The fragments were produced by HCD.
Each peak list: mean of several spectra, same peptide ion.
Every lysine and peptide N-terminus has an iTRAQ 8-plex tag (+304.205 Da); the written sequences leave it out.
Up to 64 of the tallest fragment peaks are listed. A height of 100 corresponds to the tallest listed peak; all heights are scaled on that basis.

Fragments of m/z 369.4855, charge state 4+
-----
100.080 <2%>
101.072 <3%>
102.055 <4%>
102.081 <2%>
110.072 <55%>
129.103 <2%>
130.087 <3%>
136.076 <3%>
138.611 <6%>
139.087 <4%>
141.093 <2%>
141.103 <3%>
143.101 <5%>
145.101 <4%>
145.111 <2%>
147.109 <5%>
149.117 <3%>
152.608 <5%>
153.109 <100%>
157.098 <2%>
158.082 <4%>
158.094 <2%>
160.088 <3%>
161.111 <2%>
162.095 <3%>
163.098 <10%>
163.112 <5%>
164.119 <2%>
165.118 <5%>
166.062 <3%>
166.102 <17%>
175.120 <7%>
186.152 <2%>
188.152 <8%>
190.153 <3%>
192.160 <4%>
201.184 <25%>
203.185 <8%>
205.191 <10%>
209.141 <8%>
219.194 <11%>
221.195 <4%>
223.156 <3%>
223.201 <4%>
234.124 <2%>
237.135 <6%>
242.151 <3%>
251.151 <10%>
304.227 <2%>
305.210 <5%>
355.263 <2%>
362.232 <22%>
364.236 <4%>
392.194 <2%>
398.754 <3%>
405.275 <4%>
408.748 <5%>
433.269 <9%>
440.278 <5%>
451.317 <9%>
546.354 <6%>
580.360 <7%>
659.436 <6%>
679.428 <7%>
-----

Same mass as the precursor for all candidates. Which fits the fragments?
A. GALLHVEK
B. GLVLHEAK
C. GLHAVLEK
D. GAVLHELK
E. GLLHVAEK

Selected: A, GALLHVEK.

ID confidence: 99%
Peak annotations:
102.055  imm. E
110.072  imm. H
305.210  tag ion
362.232  b1
364.236  int. LLH
398.754  b5++
405.275  a2
408.748  y4++
433.269  b2
451.317  y1
546.354  b3
580.360  y2
659.436  b4
679.428  y3